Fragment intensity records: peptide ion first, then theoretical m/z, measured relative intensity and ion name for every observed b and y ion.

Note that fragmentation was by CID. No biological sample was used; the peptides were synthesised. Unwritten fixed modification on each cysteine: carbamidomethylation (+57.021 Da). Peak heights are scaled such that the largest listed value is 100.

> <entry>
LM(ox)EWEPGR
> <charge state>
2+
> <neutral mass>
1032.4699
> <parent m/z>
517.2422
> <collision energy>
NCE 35
# MZ intensity annotation
175.119 2 y1
232.140 1 y2
261.127 21 b2
329.193 60 y3
390.169 19 b3
458.236 28 y4
460.700 16 y7²⁺
576.249 12 b4
644.315 32 y5
705.291 28 b5
773.358 100 y6
920.393 3 y7
$$$$

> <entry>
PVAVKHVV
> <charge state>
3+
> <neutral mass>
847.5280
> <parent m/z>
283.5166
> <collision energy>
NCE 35
# MZ intensity annotation
118.086 15 y1
197.128 17 b2
217.155 11 y2
248.168 1 b5²⁺
268.166 100 b3
291.192 2 y5²⁺
316.698 21 b6²⁺
326.711 36 y6²⁺
354.214 3 y3
366.232 82 b7²⁺
376.245 64 y7²⁺
482.309 3 y4
495.329 2 b5
$$$$

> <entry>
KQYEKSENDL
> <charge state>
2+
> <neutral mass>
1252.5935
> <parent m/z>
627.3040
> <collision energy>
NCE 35
# MZ intensity annotation
247.129 5 y2
257.161 4 b2
361.172 4 y3
420.224 8 b3
447.222 3 b7²⁺
490.214 3 y4
504.243 10 b8²⁺
549.267 11 b4
561.757 100 b9²⁺
563.257 8 y9²⁺
577.246 15 y5
677.362 16 b5
705.341 15 y6
764.394 3 b6
834.384 11 y7
893.436 10 b7
997.447 50 y8
1007.479 2 b8
1125.506 32 y9
$$$$

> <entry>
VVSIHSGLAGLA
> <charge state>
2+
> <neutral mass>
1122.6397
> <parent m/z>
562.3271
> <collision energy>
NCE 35
# MZ intensity annotation
199.144 5 b2
203.139 2 y2
260.160 4 y3
286.176 1 b3
331.198 4 y4
399.260 1 b4
432.751 2 b9²⁺
444.282 1 y5
461.261 11 b10²⁺
463.259 6 y10²⁺
501.303 2 y6
512.793 4 y11²⁺
517.803 100 b11²⁺
536.319 8 b5
588.335 3 y7
623.351 7 b6
680.373 2 b7
725.394 3 y8
793.457 10 b8
838.478 2 y9
864.494 17 b9
921.515 21 b10
925.510 30 y10
$$$$